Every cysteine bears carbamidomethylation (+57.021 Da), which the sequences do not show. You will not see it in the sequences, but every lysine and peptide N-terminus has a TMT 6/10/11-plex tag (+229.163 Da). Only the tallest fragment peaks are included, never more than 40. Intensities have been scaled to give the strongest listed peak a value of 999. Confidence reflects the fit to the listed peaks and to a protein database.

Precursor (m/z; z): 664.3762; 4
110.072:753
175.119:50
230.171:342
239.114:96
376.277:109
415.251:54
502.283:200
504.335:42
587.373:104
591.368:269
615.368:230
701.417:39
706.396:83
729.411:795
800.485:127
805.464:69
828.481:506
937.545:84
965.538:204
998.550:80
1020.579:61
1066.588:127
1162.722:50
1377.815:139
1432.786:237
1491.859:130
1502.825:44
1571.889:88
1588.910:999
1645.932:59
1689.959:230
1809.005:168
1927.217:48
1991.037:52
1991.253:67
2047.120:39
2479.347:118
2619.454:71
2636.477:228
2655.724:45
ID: GQSINVHTPNSQKVDSQK
Estimated confidence: almost certain
Formula: C105[13C]12H195N30[15N]3O36
Theoretical neutral mass: 2653.4756 Da
Intensity explained: 84%
Protein match: Serine/threonine-protein kinase VRK2 (VRK2, Q86Y07)
Location: 329-346
Taxon: Homo sapiens
Neutral mass: 2653.476 Da
Order not shown by the fragments: G1-Q2, S11-Q12
What each peak is: 110.07 [immonium H] | 230.17 [cleaved tag] | 239.11 [internal HT] | 376.28 [y1] | 415.25 [b2] | 502.28 [b3] | 504.34 [y2] | 587.37 [a4] | 591.37 [y3] | 615.37 [b4] | 701.42 [a5] | 706.40 [y4] | 729.41 [b5] | 800.49 [a6] | 805.46 [y5] | 828.48 [b6] | 937.55 [a7] | 965.54 [b7] | 1066.59 [b8] | 1162.72 [y6] | 1377.82 [y8] | 1491.86 [y9] | 1571.89 [y10-NH3] | 1588.91 [y10] | 1689.96 [y11] | 1809.01 [y12-H2O] | 2047.12 [b15-NH3]

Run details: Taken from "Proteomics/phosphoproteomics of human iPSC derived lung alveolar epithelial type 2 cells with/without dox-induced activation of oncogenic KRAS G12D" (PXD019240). Sampled organism(s): Homo sapiens. Experimental condition: strain: iPSC line with NKX2-1 GFP and SFTPC tdTomato reporters; material: iPSC-derived alveolar epithelial type 2 cells; genotype: doxycycline-inducible KRAS G12D in AAVS1; extract: whole proteome; tmt mix: doxycycline vs vehicle. Peptides were produced with trypsin as the protease. The measurements were made on Q Exactive HF-X. The peak lists were processed by MaxQuant, which moves fragments of known charge to their 1+ m/z.